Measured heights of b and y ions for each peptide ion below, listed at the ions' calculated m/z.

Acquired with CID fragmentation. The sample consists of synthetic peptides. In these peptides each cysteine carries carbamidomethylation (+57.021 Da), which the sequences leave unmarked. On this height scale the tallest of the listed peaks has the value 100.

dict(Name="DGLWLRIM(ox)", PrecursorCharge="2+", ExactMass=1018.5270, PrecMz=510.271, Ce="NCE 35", data={166.053: (4, "y1"), 173.056: (1, "b2"), 279.137: (14, "y2"), 286.140: (31, "b3"), 367.705: (16, "y5^2"), 424.247: (12, "y6^2"), 427.748: (2, "b7^2"), 435.238: (45, "y3"), 452.757: (5, "y7^2"), 472.219: (40, "b4"), 548.323: (94, "y4"), 585.303: (22, "b5"), 734.402: (100, "y5"), 741.404: (21, "b6"), 854.488: (13, "b7")})

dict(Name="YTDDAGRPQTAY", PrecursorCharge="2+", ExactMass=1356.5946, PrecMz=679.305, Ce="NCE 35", data={253.118: (3, "y2"), 265.118: (4, "b2"), 354.166: (3, "y3"), 380.145: (3, "b3"), 495.172: (7, "b4"), 502.725: (2, "b9^2"), 547.249: (1, "y10^2"), 553.249: (10, "b10^2"), 566.209: (10, "b5"), 579.277: (78, "y5"), 588.768: (100, "b11^2"), 597.773: (3, "y11^2"), 623.231: (1, "b6"), 735.378: (5, "y6"), 779.332: (49, "b7"), 792.400: (24, "y7"), 863.437: (10, "y8"), 978.464: (5, "y9"), 1004.443: (13, "b9"), 1093.491: (14, "y10"), 1105.491: (8, "b10"), 1176.528: (5, "b11"), 1194.539: (1, "y11")})

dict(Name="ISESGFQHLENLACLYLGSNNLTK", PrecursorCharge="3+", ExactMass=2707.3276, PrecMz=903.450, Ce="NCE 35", data={330.166: (2, "b3"), 338.685: (4, "y6^2"), 361.245: (2, "y3"), 367.196: (1, "y7^2"), 417.198: (2, "b4"), 423.738: (1, "y8^2"), 443.706: (2, "b8^2"), 474.219: (2, "b5"), 475.287: (8, "y4"), 500.248: (2, "b9^2"), 505.269: (4, "y9^2"), 561.811: (3, "y10^2"), 564.770: (3, "b10^2"), 589.330: (20, "y5"), 621.288: (9, "b6"), 641.827: (6, "y11^2"), 676.362: (34, "y6"), 677.345: (12, "y12^2"), 678.333: (7, "b12^2"), 713.852: (10, "b13^2"), 733.384: (99, "y7"), 749.346: (5, "b7"), 790.909: (15, "y14^2"), 793.867: (24, "b14^2"), 846.468: (54, "y8"), 850.409: (42, "b15^2"), 855.430: (6, "y15^2"), 886.405: (23, "b8"), 911.972: (2, "y16^2"), 931.941: (68, "b16^2"), 980.501: (7, "y17^2"), 988.483: (100, "b17^2"), 999.489: (4, "b9"), 1009.531: (46, "y9"), 1016.993: (38, "b18^2"), 1060.510: (30, "b19^2"), 1117.531: (38, "b20^2"), 1122.615: (13, "y10"), 1128.532: (14, "b10"), 1146.576: (5, "y20^2"), 1174.552: (19, "b21^2"), 1190.092: (5, "y21^2"), 1231.094: (64, "b22^2"), 1242.575: (6, "b11"), 1254.613: (3, "y22^2"), 1281.618: (35, "b23^2"), 1282.646: (18, "y11"), 1298.129: (2, "y23^2"), 1353.683: (5, "y12"), 1355.659: (5, "b12"), 1426.696: (8, "b13")})

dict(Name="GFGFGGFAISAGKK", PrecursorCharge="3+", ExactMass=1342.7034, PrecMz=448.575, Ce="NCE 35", data={205.097: (7, "b2"), 468.269: (6, "y10^2"), 541.803: (2, "y11^2"), 570.314: (100, "y12^2")})